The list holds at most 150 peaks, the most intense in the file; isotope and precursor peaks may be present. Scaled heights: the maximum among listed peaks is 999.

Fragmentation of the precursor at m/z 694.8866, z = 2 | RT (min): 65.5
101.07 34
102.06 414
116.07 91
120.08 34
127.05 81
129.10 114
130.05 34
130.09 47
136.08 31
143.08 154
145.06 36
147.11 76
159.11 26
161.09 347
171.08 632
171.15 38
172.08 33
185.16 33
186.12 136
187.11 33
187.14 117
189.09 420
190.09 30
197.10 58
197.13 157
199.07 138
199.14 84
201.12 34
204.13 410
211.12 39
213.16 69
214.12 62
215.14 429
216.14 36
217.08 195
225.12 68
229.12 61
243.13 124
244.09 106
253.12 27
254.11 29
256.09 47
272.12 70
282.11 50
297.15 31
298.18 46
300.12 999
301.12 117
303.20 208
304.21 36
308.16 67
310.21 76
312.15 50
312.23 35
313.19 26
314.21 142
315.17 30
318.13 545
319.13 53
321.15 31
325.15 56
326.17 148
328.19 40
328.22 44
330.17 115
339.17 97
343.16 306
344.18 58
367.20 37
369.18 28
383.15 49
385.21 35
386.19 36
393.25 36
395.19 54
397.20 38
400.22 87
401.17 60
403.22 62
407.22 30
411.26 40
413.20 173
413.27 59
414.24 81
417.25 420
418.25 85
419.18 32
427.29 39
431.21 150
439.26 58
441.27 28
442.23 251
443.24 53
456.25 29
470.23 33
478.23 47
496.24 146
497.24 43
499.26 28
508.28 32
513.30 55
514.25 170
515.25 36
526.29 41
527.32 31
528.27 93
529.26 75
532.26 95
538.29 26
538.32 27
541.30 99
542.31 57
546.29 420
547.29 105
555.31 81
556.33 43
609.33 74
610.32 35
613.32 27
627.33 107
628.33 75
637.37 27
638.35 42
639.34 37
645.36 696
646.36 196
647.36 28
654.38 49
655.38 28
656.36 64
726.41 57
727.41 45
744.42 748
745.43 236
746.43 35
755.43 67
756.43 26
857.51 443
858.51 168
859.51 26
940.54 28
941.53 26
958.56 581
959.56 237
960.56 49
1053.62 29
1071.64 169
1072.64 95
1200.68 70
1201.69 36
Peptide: TSELTLVVENVGK (0.99)
Mods: none
Chemical formula: C60H105N15O22
Theoretical neutral mass: 1387.7559 Da
Cleavages seen: 9 of 12
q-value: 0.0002
Protein: DNA-binding protein modulo (mod, P13469)
Protein positions: 337-349
Species: Drosophila melanogaster
Residues whose order the peaks leave open: T1-S2, L6-V8
Ion assignments: E immonium = 102.06 | y1-H2O = 129.10 | y1-NH3 = 130.09 | y1 = 147.11 | a2 = 161.09 | b2-H2O = 171.08 | int. VV-CO = 171.15 | b2-H2O isotope = 172.08 | int. LV-CO = 185.16 | y2-H2O = 186.12 | y2-NH3 = 187.11 | int. LT-CO = 187.14 | b2 = 189.09 | b2 isotope = 190.09 | int. LT-H2O = 197.13 | int. SE-H2O = 199.07 | int. VV = 199.14 | int. VE-CO = 201.12 | y2 = 204.13 | int. LV = 213.16 | int. NV = 214.12 | int. LT = 215.14 | int. LT isotope = 216.14 | int. SE = 217.08 | int. EL-H2O = 225.12 | int. VE = 229.12 | int. EL = 243.13 | int. EN = 244.09 | b3-H2O = 300.12 | b3-H2O isotope = 301.12 | y3 = 303.20 | y3 isotope = 304.21 | int. LTL-H2O = 310.21 | int. SEL-H2O = 312.15 | int. LVV = 312.23 | int. TLV = 314.21 | b3 = 318.13 | b3 isotope = 319.13 | int. VEN-H2O = 325.15 | int. ELT-H2O = 326.17 | int. VVE = 328.19 | int. LTL = 328.22 | int. SEL = 330.17 | int. VEN = 343.16 | int. ELT = 344.18 | y4-NH3 = 400.22 | a4 = 403.22 | b4-H2O = 413.20 | y4 = 417.25 | y4 isotope = 418.25 | int. LTLV = 427.29 | b4 = 431.21 | int. LVVE = 441.27 | int. VVEN = 442.23 | int. VVEN isotope = 443.24 | b5-H2O = 514.25 | b5-H2O isotope = 515.25 | y10-H2O++ = 527.32 | y5-H2O = 528.27 | y5-NH3 = 529.26 | b5 = 532.26 | y5 = 546.29 | y5 isotope = 547.29 | b6-H2O = 627.33 | b7-H2O = 726.41 | b7-H2O isotope = 727.41 | y8 = 857.51 | y8 isotope = 858.51 | y8 2nd isotope = 859.51 | y9-H2O = 940.54 | y9 = 958.56 | y9 isotope = 959.56 | y9 2nd isotope = 960.56 | y10 = 1071.64 | y10 isotope = 1072.64 | y11 = 1200.68 | y11 isotope = 1201.69

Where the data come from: Derived from Drosophila melanogaster. Proteolysis was carried out with trypsin. Instrument used: Q Exactive. Fragmentation used: HCD.